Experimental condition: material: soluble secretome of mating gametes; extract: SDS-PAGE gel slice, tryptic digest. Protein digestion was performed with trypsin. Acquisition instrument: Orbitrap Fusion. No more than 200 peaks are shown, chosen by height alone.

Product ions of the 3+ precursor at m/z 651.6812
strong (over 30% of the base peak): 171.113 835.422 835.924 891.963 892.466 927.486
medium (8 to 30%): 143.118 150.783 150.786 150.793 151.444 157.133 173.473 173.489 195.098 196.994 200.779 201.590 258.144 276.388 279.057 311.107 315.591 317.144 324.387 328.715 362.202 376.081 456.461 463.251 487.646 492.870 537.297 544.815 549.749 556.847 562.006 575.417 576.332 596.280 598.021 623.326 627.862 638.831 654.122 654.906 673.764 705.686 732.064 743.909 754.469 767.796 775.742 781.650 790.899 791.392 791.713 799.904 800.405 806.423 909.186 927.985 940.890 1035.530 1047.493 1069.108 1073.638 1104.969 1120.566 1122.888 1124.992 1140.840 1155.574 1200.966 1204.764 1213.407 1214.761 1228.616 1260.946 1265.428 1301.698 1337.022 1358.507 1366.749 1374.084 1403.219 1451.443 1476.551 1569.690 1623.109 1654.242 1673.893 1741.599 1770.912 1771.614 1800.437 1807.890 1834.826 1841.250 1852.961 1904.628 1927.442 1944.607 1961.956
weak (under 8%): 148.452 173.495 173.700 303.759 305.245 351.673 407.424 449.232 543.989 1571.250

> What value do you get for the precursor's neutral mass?
The value is 1952.022 Da, the product of (m/z − 1.00728) and 3.

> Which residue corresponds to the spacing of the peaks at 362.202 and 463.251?
Gap: 101.049 | Match: threonine (T) | Residue mass: 101.048

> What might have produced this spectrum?
VALAEQLHDAVETITSQK
How sure: firm
Close rivals: none found

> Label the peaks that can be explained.
* 143.118 = a2
* 171.113 = b2
* 258.144 = y2-NH3
* 317.144 = internal TSQ
* 362.202 = y3
* 463.251 = y4
* 576.332 = y5
* 638.831 = b12++
* 790.899 = y14-H2O++
* 799.904 = y14++
* 800.405 = y14++ 13C
* 806.423 = y7
* 835.422 = y15++
* 835.924 = y15++ 13C
* 891.963 = y16++
* 892.466 = y16++ 13C
* 927.486 = y17++
* 927.985 = y17++ 13C
* 1228.616 = y11

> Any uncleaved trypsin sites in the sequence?
No.

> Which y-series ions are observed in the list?
y3, y4, y5, y7, y11, y14, y15, y16 and y17.

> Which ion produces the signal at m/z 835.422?
m/z 835.422, ion y15++, the last 15 residues (AEQLHDAVETITSQK), charge 2+.